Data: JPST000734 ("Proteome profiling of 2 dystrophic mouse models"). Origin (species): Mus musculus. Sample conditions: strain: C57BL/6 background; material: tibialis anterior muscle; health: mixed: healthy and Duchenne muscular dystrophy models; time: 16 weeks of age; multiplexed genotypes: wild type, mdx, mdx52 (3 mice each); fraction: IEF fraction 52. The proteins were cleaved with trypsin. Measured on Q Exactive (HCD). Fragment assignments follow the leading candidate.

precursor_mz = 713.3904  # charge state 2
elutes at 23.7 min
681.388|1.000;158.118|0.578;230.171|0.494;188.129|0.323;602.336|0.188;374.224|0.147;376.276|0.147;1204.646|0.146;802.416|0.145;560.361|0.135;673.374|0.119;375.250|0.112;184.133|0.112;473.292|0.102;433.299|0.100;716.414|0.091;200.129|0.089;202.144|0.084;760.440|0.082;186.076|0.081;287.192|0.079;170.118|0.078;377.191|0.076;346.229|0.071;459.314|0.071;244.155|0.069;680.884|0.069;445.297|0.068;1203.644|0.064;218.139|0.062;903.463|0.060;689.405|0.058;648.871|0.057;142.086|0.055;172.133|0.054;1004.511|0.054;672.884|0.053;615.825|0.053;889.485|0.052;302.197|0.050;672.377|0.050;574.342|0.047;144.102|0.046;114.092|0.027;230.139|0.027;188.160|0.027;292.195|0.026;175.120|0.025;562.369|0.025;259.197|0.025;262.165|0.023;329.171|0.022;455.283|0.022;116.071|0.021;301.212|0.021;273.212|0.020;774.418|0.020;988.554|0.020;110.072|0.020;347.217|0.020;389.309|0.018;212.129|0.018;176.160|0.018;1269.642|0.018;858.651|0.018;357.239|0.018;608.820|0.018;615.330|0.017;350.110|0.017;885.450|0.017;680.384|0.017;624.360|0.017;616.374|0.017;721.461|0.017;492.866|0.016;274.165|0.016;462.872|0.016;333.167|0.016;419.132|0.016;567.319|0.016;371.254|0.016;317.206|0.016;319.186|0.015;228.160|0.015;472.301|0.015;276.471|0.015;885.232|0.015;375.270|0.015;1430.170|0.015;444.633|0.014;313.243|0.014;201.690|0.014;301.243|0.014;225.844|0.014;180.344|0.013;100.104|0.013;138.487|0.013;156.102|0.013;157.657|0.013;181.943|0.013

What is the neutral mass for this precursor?
With 1.00728 as the proton mass, (m/z − 1.00728) × 2 = 1424.766 Da.

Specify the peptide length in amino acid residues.
Residue count: 9.

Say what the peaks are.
[(376.276, "y1 +K[TMT6plex]"), (624.360, "y3 +TM[Oxidation]"), (287.192, "b1 +[TMT6plex]-G"), (374.224, "b2 +S"), (473.292, "b3 +V"), (602.336, "b4 +E"), (673.374, "b5 +A"), (802.416, "b6 +E"), (903.463, "b7 +T"), (459.314, "y2-CH4SO"), (560.361, "y3-CH4SO"), (689.405, "y4-CH4SO"), (760.440, "y5-CH4SO"), (889.485, "y6-CH4SO"), (988.554, "y7-CH4SO"), (455.283, "b3-H2O"), (885.450, "b7-H2O"), (259.197, "a1"), (346.229, "a2"), (445.297, "a3"), (574.342, "a4"), (774.418, "a6"), (681.388, "precursor-CH4SO²⁺"), (230.171, "whole tag")]

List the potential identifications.
[TMT6plex]-GSVEAETM[Oxidation]K[TMT6plex]
Reliability: 0.99

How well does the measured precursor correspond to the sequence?
m/z (calc) = 713.3866; error = +5.3 ppm.

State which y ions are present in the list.
y1 and y3.

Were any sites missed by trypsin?
No missed sites.